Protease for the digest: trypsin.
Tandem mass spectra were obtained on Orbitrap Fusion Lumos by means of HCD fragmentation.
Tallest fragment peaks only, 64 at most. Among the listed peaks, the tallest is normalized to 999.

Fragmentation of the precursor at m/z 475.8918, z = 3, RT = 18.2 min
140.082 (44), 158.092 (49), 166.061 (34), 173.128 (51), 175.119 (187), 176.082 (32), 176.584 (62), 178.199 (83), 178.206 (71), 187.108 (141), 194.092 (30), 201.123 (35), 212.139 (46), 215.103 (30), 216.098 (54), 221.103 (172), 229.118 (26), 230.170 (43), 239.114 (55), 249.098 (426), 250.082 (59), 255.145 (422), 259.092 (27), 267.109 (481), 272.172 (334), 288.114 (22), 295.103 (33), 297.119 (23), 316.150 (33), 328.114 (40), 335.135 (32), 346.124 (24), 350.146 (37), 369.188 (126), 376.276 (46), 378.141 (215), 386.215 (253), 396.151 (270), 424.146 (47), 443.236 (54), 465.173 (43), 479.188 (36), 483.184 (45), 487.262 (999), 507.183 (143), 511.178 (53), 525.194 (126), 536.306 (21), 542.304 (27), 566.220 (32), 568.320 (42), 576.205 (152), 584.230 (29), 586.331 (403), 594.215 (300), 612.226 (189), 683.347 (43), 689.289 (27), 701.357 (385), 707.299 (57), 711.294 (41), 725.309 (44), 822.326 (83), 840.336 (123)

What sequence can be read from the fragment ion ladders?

The precursor's neutral mass is 1424.654 Da, given m/z 475.8918 and charge 3+.

y ladder as read from the C-terminus, with water plus a proton (19.018) as the base:
y1 175.119: +156.101 = R
y2 272.172: +97.053 = P
y3 386.215: +114.043 = N
y4 487.262: +101.047 = T
y5 586.331: +99.069 = V
y6 701.357: +115.026 = D
Last y ion to MH+: 724.30 = a stretch that the mass alone does not identify

Series: b; read from: N-terminus; start: a proton (1.007):
b2 267.109: +266.102 = a mass that would fit E + H
b3 396.151: +129.042 = E
b4 525.194: +129.043 = E
b5 612.226: +87.032 = S
b6 725.309: +113.083 = L/I
b7 840.336: +115.027 = D

Combined: [266.102 Da]EESLDVTNPR. These steps give only the mass of each gap. Read L as L or I.

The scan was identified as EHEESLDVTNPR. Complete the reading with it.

266.102: EH, 266.102 by calculation
Peptide mass: 1424.653 Da (calculated).

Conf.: firm
Ions assigned: 487.262 y4, 267.109 b2, 249.098 b2-H2O, 255.145 y2-NH3, 586.331 y5, 701.357 y6, 272.172 y2, 594.215 b5-H2O, 396.151 b3, 386.215 y3, 378.141 b3-H2O, 612.226 b5, 175.119 y1, 507.183 b4-H2O, 187.108 int(DV-CO), 369.188 y3-NH3, 525.194 b4, 840.336 b7, 822.326 b7-H2O, 707.299 b6-H2O, 239.114 a2, 216.098 int(TN), 173.128 int(SL-CO), 158.092 y1-NH3, 483.184 int(HEES), 725.309 b6, 683.347 y6-H2O, 568.320 y5-H2O, 328.114 int(EES-H2O), 201.123 int(SL), 316.150 int(SLD), 215.103 int(DV), 584.230 a5, 259.092 int(EE), 229.118 int(LD), 346.124 int(EES)